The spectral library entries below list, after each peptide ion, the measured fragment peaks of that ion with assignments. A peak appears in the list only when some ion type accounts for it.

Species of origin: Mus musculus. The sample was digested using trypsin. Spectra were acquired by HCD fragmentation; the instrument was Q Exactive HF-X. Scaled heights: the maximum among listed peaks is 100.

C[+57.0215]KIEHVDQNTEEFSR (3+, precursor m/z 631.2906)
101.071	17	Q immonium
110.072	25	H immonium
120.082	20	F immonium
133.044	25	a1+
175.119	35	y1+
262.152	15	y2+
271.125	19	b2-H2O+
289.136	25	b2+
334.663	66	b5++
384.200	21	b6++
409.220	35	y3+
441.711	61	b7++
496.732	18	b8-H2O++
505.738	31	b8++
538.264	57	y4+
562.769	24	b9++
613.293	28	b10++
625.292	37	precursor-H2O+++
625.619	100	precursor-NH3+++
667.306	64	y5+
668.316	74	b5+
681.310	31	y11++
768.352	74	y6+
802.370	42	y13++
865.396	25	b7-NH3+
882.401	82	b7+
993.430	31	b8-NH3+
1010.464	35	b8+
1125.489	55	y9+
Match confidence: firm

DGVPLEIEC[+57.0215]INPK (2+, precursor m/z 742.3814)
102.056	9	E immonium
129.102	26	y1-H2O+
147.113	19	y1+
173.056	12	b2+
244.130	14	a3+
244.165	19	y2+
272.124	18	b3+
340.188	37	internal-PLE
341.184	10	y3-NH3+
358.210	14	y3+
453.272	7	internal-PLEI
606.819	100	y10++
631.324	14	y5+
647.354	15	y11-H2O++
760.365	32	y6+
873.449	33	y7+
1002.494	51	y8+
1115.580	13	y9+
1212.631	44	y10+
Match confidence: firm